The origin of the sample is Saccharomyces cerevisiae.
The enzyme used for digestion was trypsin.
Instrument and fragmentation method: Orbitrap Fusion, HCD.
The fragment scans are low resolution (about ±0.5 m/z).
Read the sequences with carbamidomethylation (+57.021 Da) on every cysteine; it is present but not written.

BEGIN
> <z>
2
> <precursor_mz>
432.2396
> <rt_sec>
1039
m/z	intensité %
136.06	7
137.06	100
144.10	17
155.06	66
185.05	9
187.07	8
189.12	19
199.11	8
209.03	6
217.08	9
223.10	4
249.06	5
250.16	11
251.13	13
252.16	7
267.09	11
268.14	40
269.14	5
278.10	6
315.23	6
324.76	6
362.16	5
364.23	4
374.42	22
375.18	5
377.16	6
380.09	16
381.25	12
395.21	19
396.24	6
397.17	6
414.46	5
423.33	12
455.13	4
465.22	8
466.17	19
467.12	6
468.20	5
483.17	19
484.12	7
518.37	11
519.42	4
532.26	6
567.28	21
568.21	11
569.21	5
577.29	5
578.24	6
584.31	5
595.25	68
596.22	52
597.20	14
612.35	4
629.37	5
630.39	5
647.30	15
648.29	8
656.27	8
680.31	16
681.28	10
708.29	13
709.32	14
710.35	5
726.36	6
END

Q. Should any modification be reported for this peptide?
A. Yes. To be listed: a heavy SILAC label on K7.

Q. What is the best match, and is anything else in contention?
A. DTEHLIK[+8.0142] (very strong)

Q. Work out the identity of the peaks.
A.
137.06: y1-18
155.06: y1
268.14: y2
483.17: b4
189.12: a2
647.30: y5
709.32: b6
251.13: y2-17
381.25: y3
423.33: precursor-18^2
518.37: y4
250.16: y2-18
217.08: b2
465.22: b4-18
199.11: b2-18
648.29: y5+i
484.12: b4+i
578.24: b5-18
710.35: b6+i
629.37: y5-18
455.13: a4
519.42: y4+i
364.23: y3-17

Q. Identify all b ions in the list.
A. b2, b4 and b6.

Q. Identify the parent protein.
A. UTP--glucose-1-phosphate uridylyltransferase (UGP1, P32861), residues 166 to 172.

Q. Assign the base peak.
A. m/z 137.06 is assigned as y1-18, that is, the last residue (K), charge 1+ after loss of water.

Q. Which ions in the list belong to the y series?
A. y1, y2, y3, y4 and y5.